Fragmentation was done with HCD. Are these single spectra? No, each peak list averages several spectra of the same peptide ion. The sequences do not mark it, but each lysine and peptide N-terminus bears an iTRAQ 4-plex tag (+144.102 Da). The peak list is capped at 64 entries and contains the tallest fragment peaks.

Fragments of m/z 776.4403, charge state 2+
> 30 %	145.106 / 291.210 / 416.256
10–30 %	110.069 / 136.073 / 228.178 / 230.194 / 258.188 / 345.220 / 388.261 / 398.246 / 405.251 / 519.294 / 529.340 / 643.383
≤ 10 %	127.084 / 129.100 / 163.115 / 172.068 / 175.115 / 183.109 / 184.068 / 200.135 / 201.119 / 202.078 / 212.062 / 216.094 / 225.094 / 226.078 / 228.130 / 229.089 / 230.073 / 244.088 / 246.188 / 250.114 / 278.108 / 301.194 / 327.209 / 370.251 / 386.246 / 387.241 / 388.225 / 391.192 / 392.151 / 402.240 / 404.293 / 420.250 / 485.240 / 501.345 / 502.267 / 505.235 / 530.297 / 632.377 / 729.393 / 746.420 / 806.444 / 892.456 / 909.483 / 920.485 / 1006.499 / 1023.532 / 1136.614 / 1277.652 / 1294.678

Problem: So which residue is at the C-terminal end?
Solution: Lysine, written K.

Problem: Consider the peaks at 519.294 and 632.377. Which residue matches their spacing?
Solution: Gap 113.083: leucine or isoleucine (L/I), residue mass 113.084.

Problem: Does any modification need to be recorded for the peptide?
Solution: Negative.

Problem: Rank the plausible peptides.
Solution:
1. ISAINYNLNNK | 0.99

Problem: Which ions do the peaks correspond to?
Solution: 291.21 [y1], 405.25 [y2], 519.29 [y3], 632.38 [y4], 746.42 [y5], 909.48 [y6], 1023.53 [y7], 1136.61 [y8], 1294.68 [y10], 258.19 [b1], 345.22 [b2], 416.26 [b3], 529.34 [b4], 643.38 [b5], 806.44 [b6], 920.49 [b7], 387.24 [y2-18], 388.23 [y2-17], 502.27 [y3-17], 729.39 [y5-17], 892.46 [y6-17], 1006.50 [y7-17], 1277.65 [y10-17], 327.21 [b2-18], 398.25 [b3-18], 230.19 [a1], 388.26 [a3], 501.35 [a4], 200.14 [internal IN-28], 228.13 [internal IN], 229.09 [internal NN], 250.11 [internal NY-28], 278.11 [internal NY], 391.19 [internal INY], 392.15 [internal NYN], 505.24 [internal INYN], 136.07 [Y immonium], 145.11 [tag ion]

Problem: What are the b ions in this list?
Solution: b1, b2, b3, b4, b5, b6 and b7.

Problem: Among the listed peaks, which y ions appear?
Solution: y1, y2, y3, y4, y5, y6, y7, y8 and y10.

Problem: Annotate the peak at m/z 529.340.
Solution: The peak at m/z 529.340 comes from b4, that is, the first 4 residues (ISAI), charge 1+.